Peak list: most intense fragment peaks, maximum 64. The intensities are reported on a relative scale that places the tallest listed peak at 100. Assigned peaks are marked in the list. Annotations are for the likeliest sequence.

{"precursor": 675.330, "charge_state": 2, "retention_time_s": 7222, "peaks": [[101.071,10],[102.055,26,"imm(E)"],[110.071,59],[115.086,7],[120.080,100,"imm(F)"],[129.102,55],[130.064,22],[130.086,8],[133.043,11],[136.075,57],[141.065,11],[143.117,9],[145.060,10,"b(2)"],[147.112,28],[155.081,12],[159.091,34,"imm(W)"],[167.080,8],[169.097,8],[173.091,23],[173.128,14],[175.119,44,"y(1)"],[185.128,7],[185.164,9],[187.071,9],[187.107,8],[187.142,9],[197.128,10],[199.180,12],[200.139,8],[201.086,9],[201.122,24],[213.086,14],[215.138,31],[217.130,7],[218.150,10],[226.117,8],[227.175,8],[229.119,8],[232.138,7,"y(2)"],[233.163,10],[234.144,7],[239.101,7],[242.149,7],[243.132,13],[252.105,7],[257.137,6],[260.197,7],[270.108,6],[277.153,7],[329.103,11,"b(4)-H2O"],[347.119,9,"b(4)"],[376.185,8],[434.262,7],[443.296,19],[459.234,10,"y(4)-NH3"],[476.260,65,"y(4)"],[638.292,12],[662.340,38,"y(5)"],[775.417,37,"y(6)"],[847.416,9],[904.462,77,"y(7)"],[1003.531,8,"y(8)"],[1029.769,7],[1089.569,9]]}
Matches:
#1 SGDSVELWPFGR (0.99)
PTMs: none; Chemical formula: C61H88N16O19; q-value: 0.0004; Protein: Metalloendopeptidase (MEDL_10202, A0A8S3QJ41); Position in protein: 25-36; Stretches of unproven order: S1-G2, D3-S4, P9-F10

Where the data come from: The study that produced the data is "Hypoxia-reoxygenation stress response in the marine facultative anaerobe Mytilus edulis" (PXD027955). Taxonomy: Mytilus edulis. The sample: material: digestive gland mitochondria; extract: phosphoprotein enrichment; treatment: normoxic control. Proteins were digested with trypsin. Spectra were acquired on Q Exactive.